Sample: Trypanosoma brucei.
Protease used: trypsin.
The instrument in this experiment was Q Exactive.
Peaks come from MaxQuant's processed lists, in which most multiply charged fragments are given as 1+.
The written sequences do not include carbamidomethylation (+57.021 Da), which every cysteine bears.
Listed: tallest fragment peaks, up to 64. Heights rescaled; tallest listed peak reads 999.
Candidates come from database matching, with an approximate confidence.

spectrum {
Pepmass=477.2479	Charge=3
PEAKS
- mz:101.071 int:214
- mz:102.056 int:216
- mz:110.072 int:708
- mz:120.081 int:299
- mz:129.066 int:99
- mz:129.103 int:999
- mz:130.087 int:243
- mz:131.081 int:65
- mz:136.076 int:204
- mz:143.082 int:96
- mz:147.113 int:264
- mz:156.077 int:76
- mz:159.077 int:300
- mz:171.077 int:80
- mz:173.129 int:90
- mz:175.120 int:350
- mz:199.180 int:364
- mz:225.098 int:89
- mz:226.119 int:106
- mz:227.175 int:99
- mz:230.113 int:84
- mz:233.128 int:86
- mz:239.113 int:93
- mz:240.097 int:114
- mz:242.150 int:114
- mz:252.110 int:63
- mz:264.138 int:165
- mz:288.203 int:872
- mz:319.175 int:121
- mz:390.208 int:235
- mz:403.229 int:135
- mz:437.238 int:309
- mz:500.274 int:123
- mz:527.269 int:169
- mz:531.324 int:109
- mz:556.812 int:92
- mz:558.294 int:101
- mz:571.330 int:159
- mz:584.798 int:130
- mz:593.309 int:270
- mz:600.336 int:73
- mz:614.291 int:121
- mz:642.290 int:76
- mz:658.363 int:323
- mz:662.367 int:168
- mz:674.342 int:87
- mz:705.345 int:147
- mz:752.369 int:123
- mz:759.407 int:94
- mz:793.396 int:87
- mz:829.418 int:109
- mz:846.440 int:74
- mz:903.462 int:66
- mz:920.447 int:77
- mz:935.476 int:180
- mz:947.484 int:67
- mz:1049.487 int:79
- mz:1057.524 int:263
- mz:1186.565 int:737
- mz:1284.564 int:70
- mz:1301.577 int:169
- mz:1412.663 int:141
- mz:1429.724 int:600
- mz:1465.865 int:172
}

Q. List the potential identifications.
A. VRGGSTPTFHAGSR
Conf.: 0.99

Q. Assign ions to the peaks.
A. Imm-H = 110.072, p+ = 1429.724, y1+ = 175.120, Imm-F = 120.081, y4+ = 390.208, y5+ = 527.269, y5++ = 264.138, b12++ = 584.798, y3+ = 319.175, b6+ = 558.294, y6+ = 674.342, b9+ = 903.462

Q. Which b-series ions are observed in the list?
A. b6, b9 and b12.

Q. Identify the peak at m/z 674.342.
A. m/z 674.342, ion y6+, the last 6 residues (FHAGSR), charge 1+.

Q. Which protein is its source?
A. Uncharacterized protein (Tb07.22O10.120, Q57XQ5), residues 66 to 79.

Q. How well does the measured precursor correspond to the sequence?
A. We calculate m/z 477.2480, so the error is -0.2 ppm.